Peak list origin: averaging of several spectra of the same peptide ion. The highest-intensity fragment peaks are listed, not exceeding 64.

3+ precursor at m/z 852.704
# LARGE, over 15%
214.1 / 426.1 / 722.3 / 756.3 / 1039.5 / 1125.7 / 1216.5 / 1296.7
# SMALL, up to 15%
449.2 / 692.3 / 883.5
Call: M[+15.9949]MM[+15.9949]ESNPYFAVNAGS[+79.9663]PLDVSKR
Posterior probability: 30%
Other possibilities: M[+15.9949]M[+15.9949]MESNPYFAVNAGS[+79.9663]PLDVSKR (15%); MM[+15.9949]M[+15.9949]ESNPYFAVNAGS[+79.9663]PLDVSKR (10%); M[+15.9949]M[+15.9949]MESNPYFAVNAGSPLDVS[+79.9663]KR (5%)
Same sequence; the site is what is uncertain.
Ion assignments under the best match:
426.1 → b3
214.1 → b3(2+)
756.3 → b6
883.5 → y8-H3PO4
1125.7 → y11-H3PO4
722.3 → y14-H3PO4(2+)
1216.5 → b10-H2O

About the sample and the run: Sample from Zea mays. Fragmented by HCD. Fragment m/z values are accurate only to about 0.5.